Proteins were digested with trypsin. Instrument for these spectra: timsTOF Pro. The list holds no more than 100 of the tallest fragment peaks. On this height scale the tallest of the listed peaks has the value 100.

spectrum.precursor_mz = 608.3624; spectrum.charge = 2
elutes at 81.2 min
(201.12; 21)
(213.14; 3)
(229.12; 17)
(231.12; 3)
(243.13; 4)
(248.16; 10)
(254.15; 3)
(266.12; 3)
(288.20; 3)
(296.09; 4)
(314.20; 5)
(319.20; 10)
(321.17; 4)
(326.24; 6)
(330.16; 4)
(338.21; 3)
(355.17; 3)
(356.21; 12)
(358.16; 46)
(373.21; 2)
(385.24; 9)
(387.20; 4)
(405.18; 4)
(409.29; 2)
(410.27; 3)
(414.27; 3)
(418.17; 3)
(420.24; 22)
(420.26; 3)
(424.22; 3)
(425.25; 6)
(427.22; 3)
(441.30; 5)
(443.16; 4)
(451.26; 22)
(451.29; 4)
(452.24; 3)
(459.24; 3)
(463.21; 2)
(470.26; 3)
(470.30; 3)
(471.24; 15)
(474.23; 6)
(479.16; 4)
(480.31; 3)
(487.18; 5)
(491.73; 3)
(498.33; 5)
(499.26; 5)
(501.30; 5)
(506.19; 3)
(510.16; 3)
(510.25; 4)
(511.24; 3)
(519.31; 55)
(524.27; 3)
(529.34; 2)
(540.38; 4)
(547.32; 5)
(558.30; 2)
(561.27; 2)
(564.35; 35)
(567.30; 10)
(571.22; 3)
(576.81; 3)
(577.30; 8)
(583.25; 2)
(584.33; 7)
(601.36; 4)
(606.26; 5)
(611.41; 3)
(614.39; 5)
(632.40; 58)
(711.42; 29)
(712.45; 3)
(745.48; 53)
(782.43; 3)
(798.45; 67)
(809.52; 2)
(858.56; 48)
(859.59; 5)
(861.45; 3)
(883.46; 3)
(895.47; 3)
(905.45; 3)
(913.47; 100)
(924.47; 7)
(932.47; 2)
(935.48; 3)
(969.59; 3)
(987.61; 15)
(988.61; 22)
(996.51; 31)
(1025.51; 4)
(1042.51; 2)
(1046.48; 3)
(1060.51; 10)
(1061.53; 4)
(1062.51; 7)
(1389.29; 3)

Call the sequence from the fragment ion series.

Converting the precursor at m/z 608.3624 (2+) to neutral mass gives 1214.710 Da.

Start at 19.018 (water plus a proton) and follow the y series from the C-terminus:
y2 248.16: +229.14 = perhaps K + T (order unknown)
y3 319.20: +71.04 = A
y4 420.24: +101.04 = T
y5 519.31: +99.07 = V
y6 632.40: +113.09 = L/I
y7 745.48: +113.08 = L/I
y8 858.56: +113.08 = L/I
y9 987.61: +129.05 = E
From the last y ion to the intact peptide (MH+): 228.11 = perhaps D + L/I, or E + V, or M + P (order unknown)

b series, N-terminal residue first, counted from a proton (1.007):
b2 229.12: +228.11 = perhaps D + L/I, or E + V, or M + P (order unknown)
b3 358.16: +129.04 = E
b4 471.24: +113.08 = L/I
b5 584.33: +113.09 = L/I

Putting the steps together: [228.11]ELLLVTA[229.14]. This is not a full sequence. Leu and Ile weigh the same, so both are written L.

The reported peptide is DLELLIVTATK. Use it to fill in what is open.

DL weighs 228.111, for the gap of 228.11.
TK weighs 229.143, for the gap of 229.14.
Calculated mass 1214.712 Da; observed 1214.710 Da.

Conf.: near certain, 99%
Peaks accounted for: 201.12 = a2, 229.12 = b2, 248.16 = y2, 314.20 = internal IVT, 319.20 = y3, 330.16 = a3, 358.16 = b3, 420.24 = y4, 471.24 = b4, 501.30 = y5-H2O, 519.31 = y5, 584.33 = b5, 614.39 = y6-H2O, 632.40 = y6, 745.48 = y7, 858.56 = y8, 969.59 = y9-H2O, 987.61 = y9